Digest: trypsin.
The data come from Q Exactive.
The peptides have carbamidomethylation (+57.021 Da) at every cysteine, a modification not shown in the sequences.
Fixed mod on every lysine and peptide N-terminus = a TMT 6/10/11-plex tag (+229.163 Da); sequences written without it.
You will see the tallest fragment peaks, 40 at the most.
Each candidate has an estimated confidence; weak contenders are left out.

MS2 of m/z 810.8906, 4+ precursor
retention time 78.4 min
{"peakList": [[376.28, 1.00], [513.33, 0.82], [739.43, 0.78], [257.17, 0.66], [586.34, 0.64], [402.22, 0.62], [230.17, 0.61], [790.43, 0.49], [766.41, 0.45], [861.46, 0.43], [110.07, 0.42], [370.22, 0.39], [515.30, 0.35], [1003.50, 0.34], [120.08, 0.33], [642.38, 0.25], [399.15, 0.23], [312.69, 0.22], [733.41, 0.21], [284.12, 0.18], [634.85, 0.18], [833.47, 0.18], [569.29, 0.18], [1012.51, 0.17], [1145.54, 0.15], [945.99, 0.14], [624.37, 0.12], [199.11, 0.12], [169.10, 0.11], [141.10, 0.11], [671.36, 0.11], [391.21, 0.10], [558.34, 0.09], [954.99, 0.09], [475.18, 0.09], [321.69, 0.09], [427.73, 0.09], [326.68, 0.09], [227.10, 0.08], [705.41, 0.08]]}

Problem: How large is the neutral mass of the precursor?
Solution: (m/z − 1.00728) × 4 = 3239.533 Da.

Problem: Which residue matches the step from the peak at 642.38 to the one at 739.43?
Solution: Spacing 97.05 -> proline (P), residue mass 97.05.

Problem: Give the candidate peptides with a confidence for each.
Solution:
  GDLAFGAPGPRPPS(+79.97)PFDDPADDPEHK 0.99

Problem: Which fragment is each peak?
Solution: 110.07 immonium H; 120.08 immonium F; 141.10 internal AP-CO; 169.10 internal AP; 199.11 internal PE-CO; 227.10 internal PE; 230.17 tag ion; 257.17 y2++; 284.12 internal DPA; 312.69 y3-H2O++; 321.69 y3++; 370.22 y4++; 376.28 y1; 399.15 internal DDPA; 402.22 b2; 427.73 y5++; 475.18 internal PFDD; 513.33 y2; 515.30 b3; 558.34 a4; 569.29 y8++; 586.34 b4; 624.37 y3-H2O; 634.85 b11++; 642.38 y3; 705.41 a5; 733.41 b5; 739.43 y4; 766.41 b14-H3PO4++; 790.43 b6; 833.47 a7; 861.46 b7; 945.99 b17-H3PO4++; 1003.50 b18-H3PO4++

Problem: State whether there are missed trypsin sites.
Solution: Missed sites: 0.